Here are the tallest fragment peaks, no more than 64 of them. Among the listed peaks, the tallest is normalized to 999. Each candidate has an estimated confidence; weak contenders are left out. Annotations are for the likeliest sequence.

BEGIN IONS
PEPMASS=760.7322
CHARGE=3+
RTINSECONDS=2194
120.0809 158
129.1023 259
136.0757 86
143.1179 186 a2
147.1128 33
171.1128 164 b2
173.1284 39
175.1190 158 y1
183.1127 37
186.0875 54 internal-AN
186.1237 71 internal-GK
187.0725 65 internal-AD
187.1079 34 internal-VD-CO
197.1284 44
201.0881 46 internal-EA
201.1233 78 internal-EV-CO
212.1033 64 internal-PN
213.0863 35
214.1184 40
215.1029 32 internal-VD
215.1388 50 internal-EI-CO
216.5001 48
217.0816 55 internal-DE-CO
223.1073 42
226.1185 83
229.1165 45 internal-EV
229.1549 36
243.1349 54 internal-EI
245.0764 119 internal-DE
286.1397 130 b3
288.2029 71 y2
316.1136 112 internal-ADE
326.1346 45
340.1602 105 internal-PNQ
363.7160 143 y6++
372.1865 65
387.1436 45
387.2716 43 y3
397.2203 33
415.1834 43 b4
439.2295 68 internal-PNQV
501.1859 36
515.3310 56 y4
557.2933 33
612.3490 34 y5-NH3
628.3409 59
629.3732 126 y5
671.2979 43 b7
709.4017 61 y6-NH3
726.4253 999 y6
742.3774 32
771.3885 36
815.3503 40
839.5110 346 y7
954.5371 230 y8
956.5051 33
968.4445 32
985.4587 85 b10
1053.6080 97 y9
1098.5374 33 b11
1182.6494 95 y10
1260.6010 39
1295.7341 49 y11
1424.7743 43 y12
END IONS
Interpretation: VADEANAGKEIEVDLPNQVIR, probability 99%
Elemental formula: C97H162N28O35
Precursor error: -0.4 ppm
Share of listed intensity explained: 74%
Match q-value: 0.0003

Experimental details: Experimental condition: organism: Alternaria alternata; material: resting conidia. Cleavage enzyme: trypsin. The measurements were made on Q Exactive.